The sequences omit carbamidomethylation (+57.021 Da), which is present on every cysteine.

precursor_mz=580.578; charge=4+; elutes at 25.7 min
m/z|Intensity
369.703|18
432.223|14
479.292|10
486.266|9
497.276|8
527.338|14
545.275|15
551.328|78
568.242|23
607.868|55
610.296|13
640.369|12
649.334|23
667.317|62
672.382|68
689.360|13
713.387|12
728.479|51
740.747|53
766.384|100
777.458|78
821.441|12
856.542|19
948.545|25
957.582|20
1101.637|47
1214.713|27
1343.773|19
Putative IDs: {"VGGSTHQVPIEIGSTQGKALAIR": "highly likely, 90%"}
Chemical formula: C100H171N31O32 | Explained intensity: 78% | Order taken from the database: G2-Q7, G13-S14, G17-R23
Matched peaks: b9^2+ 432.223 | y9^2+ 479.292 | y11^2+ 551.328 | y12^2+ 607.868 | b7 667.317 | y13^2+ 672.382 | y7 728.479 | y22^3+ 740.747 | b8 766.384 | y15^2+ 777.458 | y8 856.542 | y9 957.582 | y11 1101.637 | y12 1214.713 | y13 1343.773

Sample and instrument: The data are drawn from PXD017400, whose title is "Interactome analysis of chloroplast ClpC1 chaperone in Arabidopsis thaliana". Sampled organism(s): Arabidopsis thaliana. Conditions of this sample: material: rosette leaf, StrepTactin affinity eluate. The proteins had been digested by trypsin. These spectra were measured on Q Exactive.